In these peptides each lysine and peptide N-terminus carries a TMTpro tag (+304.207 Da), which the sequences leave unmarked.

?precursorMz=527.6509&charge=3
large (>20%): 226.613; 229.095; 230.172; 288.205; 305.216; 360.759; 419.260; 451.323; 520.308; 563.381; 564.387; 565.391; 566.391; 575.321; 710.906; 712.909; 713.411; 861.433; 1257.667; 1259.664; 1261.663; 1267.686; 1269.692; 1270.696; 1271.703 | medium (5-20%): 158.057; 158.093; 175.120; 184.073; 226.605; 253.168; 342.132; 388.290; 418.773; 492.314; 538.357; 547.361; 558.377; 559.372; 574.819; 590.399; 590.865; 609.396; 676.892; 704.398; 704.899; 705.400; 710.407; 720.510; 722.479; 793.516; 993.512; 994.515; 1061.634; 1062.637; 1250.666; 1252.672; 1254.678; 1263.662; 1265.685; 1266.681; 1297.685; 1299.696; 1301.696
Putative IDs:
1. NTPEDLRK (80%)
Fragment ions: intact tag 305.216 | internal-PED 342.132 | y3^2 360.759 | b1 419.260 | y1 451.323 | a2 492.314 | b2 520.308 | y2-NH3 590.399 | y3 720.510 | b5 861.433 | y6 1061.634

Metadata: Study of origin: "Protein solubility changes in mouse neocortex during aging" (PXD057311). The sample under study is from Mus musculus. Neocortex tissue fractions run on short gels, in-gel trypsin digestion, TMT 18-plex labelling, pooling, basic pH reverse phase fractionation, nano C18 LC-MS/MS (90 min gradient) in data-dependent HCD mode on an Orbitrap. Digested with trypsin. Spectra were recorded on Orbitrap Exploris 480 using HCD fragmentation.